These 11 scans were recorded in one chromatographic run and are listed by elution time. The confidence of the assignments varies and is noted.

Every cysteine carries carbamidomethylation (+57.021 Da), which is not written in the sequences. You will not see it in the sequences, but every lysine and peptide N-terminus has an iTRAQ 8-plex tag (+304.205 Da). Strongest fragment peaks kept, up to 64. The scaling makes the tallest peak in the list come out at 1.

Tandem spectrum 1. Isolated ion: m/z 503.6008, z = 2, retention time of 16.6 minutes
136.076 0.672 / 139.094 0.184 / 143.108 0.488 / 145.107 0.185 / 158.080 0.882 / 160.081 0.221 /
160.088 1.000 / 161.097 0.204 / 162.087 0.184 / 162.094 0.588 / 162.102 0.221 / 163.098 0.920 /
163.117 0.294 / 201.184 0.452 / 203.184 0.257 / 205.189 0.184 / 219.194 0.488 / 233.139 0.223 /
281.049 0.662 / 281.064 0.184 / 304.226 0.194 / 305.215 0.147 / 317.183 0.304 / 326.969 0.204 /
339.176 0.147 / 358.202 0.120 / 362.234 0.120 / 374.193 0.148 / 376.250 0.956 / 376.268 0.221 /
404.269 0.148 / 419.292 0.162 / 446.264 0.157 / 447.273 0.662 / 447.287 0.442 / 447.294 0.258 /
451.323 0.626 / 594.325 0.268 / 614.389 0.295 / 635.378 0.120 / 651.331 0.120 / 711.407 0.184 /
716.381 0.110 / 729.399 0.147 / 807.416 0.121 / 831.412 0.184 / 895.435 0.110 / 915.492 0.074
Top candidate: no reliable match

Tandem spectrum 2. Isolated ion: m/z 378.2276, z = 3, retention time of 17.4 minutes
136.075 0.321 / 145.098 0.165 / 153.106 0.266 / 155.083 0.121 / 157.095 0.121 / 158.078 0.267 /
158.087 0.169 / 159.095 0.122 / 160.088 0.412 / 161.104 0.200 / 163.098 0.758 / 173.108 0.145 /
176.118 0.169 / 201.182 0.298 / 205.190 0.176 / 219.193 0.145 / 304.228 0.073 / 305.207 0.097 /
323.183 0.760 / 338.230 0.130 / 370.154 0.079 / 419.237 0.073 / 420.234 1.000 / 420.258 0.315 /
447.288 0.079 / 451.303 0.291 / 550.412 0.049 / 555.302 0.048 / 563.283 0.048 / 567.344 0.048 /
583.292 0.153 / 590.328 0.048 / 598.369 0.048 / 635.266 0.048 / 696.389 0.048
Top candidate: unknown

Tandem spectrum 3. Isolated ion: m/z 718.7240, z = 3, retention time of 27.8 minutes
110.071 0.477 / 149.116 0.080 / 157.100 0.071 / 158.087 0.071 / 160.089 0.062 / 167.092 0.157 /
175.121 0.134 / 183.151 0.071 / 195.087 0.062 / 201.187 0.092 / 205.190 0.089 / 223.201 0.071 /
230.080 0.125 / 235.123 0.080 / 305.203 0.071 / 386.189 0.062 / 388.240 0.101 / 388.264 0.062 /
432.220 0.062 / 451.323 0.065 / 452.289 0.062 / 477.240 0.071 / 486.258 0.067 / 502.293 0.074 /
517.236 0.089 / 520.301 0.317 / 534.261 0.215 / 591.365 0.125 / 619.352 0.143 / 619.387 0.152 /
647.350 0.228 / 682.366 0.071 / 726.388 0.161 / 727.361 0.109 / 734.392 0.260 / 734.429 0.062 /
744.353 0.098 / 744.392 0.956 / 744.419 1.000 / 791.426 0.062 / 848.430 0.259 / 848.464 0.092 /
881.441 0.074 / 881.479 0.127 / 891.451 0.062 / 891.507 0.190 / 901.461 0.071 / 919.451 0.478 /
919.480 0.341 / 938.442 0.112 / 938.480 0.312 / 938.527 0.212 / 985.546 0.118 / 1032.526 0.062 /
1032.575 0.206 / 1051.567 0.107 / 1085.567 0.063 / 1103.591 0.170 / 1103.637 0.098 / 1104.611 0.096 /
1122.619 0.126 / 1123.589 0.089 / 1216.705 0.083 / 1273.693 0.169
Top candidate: no confident match

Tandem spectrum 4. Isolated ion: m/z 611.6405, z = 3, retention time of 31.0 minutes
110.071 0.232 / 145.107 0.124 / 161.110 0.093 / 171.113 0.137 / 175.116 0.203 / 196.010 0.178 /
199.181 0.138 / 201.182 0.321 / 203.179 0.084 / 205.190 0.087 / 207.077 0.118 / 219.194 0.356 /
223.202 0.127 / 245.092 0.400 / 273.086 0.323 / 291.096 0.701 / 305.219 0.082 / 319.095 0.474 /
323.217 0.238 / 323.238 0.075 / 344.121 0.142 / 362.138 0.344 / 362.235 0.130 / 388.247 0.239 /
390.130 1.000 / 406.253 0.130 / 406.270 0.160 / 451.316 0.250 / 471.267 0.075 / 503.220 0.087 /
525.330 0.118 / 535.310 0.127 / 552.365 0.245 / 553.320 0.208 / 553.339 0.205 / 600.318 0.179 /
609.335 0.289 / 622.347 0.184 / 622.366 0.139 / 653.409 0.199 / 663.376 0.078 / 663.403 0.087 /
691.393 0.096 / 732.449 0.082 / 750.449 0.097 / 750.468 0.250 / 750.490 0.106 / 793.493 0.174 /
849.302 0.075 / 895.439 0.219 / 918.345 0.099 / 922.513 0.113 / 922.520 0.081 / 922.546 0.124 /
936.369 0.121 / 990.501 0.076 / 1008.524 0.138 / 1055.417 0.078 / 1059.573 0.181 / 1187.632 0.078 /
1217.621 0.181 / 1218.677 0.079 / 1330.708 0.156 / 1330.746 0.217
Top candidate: unassigned

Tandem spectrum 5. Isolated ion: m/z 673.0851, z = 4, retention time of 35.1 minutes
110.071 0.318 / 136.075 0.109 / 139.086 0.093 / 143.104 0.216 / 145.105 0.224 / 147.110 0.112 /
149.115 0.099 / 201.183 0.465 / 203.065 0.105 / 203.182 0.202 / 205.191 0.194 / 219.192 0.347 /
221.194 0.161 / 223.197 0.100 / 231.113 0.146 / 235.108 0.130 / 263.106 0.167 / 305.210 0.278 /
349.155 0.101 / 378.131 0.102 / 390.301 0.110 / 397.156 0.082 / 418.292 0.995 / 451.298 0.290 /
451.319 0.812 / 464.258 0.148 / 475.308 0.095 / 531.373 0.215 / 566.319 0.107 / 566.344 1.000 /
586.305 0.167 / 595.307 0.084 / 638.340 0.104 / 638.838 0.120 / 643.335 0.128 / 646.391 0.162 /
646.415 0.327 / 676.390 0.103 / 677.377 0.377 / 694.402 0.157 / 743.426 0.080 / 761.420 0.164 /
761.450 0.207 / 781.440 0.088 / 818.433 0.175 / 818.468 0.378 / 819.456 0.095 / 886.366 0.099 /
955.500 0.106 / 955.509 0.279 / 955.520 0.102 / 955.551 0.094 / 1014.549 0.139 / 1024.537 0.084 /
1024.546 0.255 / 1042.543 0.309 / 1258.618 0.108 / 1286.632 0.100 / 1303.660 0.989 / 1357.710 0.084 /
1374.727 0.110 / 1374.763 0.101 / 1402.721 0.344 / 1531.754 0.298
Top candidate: unidentified

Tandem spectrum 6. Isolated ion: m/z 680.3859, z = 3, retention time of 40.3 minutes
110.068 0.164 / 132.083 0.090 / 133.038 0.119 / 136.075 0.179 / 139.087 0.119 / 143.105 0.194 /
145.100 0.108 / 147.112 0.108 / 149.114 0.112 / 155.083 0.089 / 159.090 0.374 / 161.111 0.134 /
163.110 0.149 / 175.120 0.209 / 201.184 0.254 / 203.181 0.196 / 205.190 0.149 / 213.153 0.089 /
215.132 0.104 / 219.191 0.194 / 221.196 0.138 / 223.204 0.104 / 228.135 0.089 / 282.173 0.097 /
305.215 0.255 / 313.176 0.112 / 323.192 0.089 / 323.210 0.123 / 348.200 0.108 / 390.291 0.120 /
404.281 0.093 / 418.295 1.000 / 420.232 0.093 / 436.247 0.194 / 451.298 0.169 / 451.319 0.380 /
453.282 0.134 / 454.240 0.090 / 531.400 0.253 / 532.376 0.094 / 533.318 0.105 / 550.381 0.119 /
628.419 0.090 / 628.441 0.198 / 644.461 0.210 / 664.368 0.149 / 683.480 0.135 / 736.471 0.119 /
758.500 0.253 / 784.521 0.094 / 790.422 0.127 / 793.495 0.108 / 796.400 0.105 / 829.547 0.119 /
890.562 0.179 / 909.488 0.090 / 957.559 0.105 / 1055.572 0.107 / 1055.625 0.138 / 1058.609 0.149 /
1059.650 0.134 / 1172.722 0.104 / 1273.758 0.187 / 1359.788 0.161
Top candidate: ILLNACCPGWVK
Confidence: fairly confident, 95%
Could also be: none in contention
Annotation: 159.090 -> immonium W, 305.215 -> whole tag, 418.295 -> b1, 451.319 -> y1, 532.376 -> y2-H2O, 550.381 -> y2, 644.461 -> b3, 736.471 -> y3, 758.500 -> b4, 793.495 -> y4, 829.547 -> b5

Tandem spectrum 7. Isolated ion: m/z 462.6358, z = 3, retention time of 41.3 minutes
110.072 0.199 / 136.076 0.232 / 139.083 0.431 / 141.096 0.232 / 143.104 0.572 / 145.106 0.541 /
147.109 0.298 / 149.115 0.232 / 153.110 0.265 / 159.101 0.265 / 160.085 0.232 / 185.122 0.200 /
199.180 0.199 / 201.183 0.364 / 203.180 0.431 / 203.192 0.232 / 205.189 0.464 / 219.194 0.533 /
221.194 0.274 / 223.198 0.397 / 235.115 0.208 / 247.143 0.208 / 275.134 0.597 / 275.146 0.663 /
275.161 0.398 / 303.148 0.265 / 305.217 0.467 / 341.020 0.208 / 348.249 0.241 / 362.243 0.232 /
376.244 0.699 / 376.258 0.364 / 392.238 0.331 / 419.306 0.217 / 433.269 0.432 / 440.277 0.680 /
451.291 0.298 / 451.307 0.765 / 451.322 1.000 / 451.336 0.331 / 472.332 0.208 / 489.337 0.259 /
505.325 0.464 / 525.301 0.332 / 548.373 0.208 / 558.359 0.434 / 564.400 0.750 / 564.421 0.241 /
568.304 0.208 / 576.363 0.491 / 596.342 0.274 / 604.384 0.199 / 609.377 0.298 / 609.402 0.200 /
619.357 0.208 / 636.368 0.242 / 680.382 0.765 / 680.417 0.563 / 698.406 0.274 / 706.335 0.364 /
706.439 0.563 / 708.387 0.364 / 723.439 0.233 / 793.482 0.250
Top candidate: ALSFVLK
Confidence: leaning, 70%
Could also be: AISVFIK (doubtful, 5%)
Annotation (top candidate): 348.249 -> a1, 376.244 -> b1, 440.277 -> y5-H2O++, 451.322 -> y1, 489.337 -> b2, 548.373 -> a3, 558.359 -> b3-H2O, 564.400 -> y2, 576.363 -> b3, 723.439 -> b4

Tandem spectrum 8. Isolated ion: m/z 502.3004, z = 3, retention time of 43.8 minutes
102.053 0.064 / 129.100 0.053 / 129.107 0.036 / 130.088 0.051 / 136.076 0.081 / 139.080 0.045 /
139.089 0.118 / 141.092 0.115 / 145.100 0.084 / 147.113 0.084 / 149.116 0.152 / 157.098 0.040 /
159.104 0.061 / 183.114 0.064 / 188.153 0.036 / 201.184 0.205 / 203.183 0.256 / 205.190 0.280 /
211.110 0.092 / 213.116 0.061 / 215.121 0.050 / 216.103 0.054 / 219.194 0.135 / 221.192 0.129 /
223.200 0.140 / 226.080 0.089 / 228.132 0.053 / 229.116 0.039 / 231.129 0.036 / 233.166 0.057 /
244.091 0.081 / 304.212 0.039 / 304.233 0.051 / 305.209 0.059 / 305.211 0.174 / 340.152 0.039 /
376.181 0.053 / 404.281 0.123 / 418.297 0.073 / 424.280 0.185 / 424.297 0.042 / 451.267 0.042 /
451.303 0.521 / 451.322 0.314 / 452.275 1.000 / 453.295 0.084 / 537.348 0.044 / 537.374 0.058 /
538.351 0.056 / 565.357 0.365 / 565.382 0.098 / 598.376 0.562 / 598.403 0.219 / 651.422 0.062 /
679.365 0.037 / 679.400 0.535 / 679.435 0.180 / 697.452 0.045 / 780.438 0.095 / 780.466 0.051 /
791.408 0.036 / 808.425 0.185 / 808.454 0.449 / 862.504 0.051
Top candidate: FLNEVFK
Confidence: fairly confident, 85%
Could also be: none in contention
Annotation: 102.053 -> immonium E, 226.080 -> int(NE-H2O), 228.132 -> int(LN), 229.116 -> int(EV), 244.091 -> int(NE), 305.209 -> whole tag, 376.181 -> int(EVF), 424.280 -> a1, 451.322 -> y1, 452.275 -> b1, 537.374 -> a2, 565.357 -> b2, 598.376 -> y2, 651.422 -> a3, 679.400 -> b3, 679.435 -> y3-H2O, 697.452 -> y3, 791.408 -> b4-NH3, 808.454 -> b4

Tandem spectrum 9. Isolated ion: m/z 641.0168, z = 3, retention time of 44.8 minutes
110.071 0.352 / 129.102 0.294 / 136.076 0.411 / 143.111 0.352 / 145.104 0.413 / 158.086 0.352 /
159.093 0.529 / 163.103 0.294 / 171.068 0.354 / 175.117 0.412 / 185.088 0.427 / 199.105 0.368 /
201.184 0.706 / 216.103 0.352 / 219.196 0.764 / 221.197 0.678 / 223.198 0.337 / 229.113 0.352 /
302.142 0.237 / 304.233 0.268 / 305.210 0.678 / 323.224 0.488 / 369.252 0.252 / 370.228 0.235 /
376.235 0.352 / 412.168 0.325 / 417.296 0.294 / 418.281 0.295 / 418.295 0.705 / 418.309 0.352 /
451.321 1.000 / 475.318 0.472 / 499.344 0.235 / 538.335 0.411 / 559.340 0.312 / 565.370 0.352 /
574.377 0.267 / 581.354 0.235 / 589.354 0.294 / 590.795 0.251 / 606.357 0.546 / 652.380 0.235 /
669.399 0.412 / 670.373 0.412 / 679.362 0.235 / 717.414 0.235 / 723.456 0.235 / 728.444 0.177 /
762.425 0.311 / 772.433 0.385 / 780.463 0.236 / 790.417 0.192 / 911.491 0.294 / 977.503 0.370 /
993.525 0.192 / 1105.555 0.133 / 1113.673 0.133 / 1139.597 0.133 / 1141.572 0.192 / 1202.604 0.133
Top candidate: IFSQMNNIMSK
Confidence: leaning, 80%
Could also be: none in contention
Annotation: 418.295 -> b1, 451.321 -> y1, 565.370 -> b2, 652.380 -> y3-NH3, 669.399 -> y3, 780.463 -> b4, 911.491 -> b5, 993.525 -> y6-NH3, 1139.597 -> b7

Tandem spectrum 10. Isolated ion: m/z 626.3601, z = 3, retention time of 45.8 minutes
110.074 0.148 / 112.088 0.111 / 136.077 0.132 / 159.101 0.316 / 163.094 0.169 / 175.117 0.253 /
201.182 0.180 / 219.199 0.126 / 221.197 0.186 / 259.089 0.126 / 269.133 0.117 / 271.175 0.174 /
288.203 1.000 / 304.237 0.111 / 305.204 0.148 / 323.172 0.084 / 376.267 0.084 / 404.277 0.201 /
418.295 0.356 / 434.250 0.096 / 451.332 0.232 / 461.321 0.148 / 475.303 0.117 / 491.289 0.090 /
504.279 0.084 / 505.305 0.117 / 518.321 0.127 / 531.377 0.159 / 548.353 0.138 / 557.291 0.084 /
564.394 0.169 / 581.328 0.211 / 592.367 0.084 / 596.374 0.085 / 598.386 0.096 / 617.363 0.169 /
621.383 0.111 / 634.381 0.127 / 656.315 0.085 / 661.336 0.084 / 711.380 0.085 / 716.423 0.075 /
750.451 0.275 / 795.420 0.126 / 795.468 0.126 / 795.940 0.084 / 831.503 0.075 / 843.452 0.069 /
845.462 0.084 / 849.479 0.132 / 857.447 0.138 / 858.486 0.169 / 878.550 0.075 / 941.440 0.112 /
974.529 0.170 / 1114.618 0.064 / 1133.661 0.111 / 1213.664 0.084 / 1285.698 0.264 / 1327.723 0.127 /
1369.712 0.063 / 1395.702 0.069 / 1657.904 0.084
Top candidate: VETLREEVLTDLR
Confidence: confident, 99%
Could also be: none in contention
Annotation: 112.088 -> immonium R-NH3, 175.117 -> y1, 271.175 -> y2-NH3, 288.203 -> y2, 404.277 -> b1, 504.279 -> y4, 557.291 -> y9-NH3++, 581.328 -> b7++, 617.363 -> y5, 634.381 -> b3, 716.423 -> y6, 843.452 -> b12-NH3++, 845.462 -> y7, 974.529 -> y8, 1327.723 -> y11-NH3

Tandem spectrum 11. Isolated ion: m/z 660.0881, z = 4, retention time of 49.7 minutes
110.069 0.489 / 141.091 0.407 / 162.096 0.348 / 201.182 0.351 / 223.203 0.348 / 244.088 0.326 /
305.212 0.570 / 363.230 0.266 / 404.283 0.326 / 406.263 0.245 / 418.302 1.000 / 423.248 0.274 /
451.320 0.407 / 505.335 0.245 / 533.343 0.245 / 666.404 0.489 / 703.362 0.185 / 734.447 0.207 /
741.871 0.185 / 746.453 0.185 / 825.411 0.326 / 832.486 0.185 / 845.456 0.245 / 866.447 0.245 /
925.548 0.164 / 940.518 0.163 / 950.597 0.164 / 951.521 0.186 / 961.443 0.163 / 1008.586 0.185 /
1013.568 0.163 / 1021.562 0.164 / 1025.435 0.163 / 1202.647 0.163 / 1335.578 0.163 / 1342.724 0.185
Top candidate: unidentified

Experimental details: The sample analysed here came from Felis catus. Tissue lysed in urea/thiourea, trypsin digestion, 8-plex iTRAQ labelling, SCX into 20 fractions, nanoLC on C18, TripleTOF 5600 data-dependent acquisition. Sample conditions: time: 7 days post-infection. Proteins were digested with trypsin. These spectra were measured on TripleTOF 5600.